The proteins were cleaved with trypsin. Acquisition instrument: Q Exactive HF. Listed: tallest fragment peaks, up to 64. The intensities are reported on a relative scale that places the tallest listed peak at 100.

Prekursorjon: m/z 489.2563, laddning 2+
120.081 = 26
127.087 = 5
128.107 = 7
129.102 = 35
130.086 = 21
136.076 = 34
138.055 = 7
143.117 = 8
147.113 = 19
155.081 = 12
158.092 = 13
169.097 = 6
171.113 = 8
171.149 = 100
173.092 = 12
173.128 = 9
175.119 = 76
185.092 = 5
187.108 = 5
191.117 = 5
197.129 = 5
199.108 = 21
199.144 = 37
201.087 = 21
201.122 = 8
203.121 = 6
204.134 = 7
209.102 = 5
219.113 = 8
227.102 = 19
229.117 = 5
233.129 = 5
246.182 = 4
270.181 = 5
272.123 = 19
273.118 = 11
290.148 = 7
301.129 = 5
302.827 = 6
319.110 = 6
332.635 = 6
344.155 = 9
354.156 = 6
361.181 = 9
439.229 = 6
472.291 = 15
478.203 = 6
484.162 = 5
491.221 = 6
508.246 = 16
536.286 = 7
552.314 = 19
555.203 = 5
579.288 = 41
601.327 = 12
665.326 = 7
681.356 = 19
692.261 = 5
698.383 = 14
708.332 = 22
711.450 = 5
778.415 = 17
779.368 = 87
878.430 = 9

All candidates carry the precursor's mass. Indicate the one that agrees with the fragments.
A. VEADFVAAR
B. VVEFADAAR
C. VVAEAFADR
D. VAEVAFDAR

Option C. b and y ion matches: 3 for A, 4 for B, 10 for C and 7 for D.

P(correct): 99%
What each peak is:
171.149,a(2)
779.368,y(7)
175.119,y(1)
579.288,y(5)
199.144,b(2)
120.081,immonium F
708.332,y(6)
201.087,int. AE
272.123,int. AEA
508.246,y(4)
158.092,y(1)-NH3
173.092,int. AE-CO
273.118,y(2)-NH3
878.430,y(8)
344.155,y(3)-NH3
361.181,y(3)
171.113,int. VA
143.117,int. VA-CO
219.113,int. AF
290.148,y(2)
491.221,y(4)-NH3
191.117,int. AF-CO
270.181,b(3)